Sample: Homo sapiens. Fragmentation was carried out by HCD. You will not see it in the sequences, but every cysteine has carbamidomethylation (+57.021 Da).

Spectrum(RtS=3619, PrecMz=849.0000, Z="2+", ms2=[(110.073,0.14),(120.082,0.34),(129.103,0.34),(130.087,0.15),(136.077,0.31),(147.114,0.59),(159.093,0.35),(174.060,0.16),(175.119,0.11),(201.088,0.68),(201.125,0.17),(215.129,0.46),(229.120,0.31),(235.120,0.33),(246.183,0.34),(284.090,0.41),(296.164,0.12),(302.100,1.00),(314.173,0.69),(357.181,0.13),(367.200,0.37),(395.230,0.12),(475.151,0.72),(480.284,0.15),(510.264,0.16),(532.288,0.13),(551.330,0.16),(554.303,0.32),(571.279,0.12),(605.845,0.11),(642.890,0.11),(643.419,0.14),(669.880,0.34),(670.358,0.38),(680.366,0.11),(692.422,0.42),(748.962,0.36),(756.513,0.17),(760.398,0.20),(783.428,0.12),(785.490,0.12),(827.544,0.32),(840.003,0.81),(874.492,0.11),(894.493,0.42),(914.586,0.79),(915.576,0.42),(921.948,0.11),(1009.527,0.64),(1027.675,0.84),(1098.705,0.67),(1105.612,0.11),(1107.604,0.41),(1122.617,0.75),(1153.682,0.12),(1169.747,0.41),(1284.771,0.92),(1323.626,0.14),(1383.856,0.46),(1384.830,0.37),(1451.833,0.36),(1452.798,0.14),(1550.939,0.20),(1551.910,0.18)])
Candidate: EAIVDAALSALRQLVK
Est. probability: 0.99
Next best: none found
Modified residues: none
Molecular formula: C75H133N21O23
Monoisotopic mass: 1695.9883 Da
Error: -1.7 ppm
Matched intensity: 51%
Bond coverage: 14 of 15
Protein: Protein disulfide-isomerase A6 (PDIA6, Q15084)
Protein positions: 121-136
Measured neutral mass: 1695.985 Da
Peak annotations: y(1)-H2O (129.103), y(1)-NH3 (130.087), y(1) (147.114), b(2) (201.088), int. LS (201.125), y(2) (246.183), b(3)-H2O (296.164), b(3) (314.173), int. VDAA (357.181), b(4)-H2O (395.230), b(5)-H2O (510.264), b(12)^2 (605.845), y(12)^2 (642.890), y(5) (643.419), b(13)^2 (669.880), y(13)^2 (692.422), y(14)^2 (748.962), y(6) (756.513), b(8) (783.428), y(7) (827.544), precursor-H2O^2 (840.003), y(8) (914.586), y(9) (1027.675), y(10) (1098.705), y(11) (1169.747), y(12) (1284.771), y(13) (1383.856), b(14) (1451.833), y(15)-NH3 (1550.939)